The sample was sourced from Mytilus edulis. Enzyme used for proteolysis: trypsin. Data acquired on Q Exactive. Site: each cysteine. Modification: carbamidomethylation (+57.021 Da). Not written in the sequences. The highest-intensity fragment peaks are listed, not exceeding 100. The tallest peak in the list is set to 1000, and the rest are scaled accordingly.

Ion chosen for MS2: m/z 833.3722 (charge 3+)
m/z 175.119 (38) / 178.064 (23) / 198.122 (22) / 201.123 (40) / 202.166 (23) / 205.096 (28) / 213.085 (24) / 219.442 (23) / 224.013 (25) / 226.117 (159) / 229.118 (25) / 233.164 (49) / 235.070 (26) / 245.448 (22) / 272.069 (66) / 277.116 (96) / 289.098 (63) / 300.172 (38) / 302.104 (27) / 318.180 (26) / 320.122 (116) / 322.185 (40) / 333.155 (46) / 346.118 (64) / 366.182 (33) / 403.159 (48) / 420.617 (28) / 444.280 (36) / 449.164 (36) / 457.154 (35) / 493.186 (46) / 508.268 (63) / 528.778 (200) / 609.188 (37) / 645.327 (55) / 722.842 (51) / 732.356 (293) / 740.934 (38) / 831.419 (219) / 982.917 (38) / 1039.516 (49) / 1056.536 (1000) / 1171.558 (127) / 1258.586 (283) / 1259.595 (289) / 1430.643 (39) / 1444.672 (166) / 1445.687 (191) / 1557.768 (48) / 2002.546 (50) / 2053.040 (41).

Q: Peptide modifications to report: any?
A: None.

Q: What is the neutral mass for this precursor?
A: It comes to 2497.095 Da, via (m/z − 1.00728) × 3.

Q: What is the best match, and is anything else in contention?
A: GDFECQGFIWSDPQVSHWFR [99%]

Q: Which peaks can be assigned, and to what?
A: y8 1056.54, y5 732.36, y10+i 1259.60, y10 1258.59, y6 831.42, y8^2 528.78, y11+i 1445.69, y11 1444.67, int(PQ) 226.12, y9 1171.56, b3 320.12, int(FE) 277.12, int(CQG) 346.12, y3 508.27, int(CQ) 289.10, y4 645.33, y11^2 722.84, y8-NH3 1039.52, y12 1557.77, int(CQGF) 493.19, int(QGF) 333.16, y2 322.19, y1 175.12, int(IW) 300.17, b5 609.19, b4 449.16, int(GF) 205.10, int(GFI) 318.18, int(DP) 213.09, int(PQ-CO) 198.12

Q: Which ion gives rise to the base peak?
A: The m/z 1056.536 peak is y8, meaning the last 8 residues (PQVSHWFR), charge 1+.

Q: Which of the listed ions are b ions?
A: b3, b4 and b5.

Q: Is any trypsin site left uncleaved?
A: None.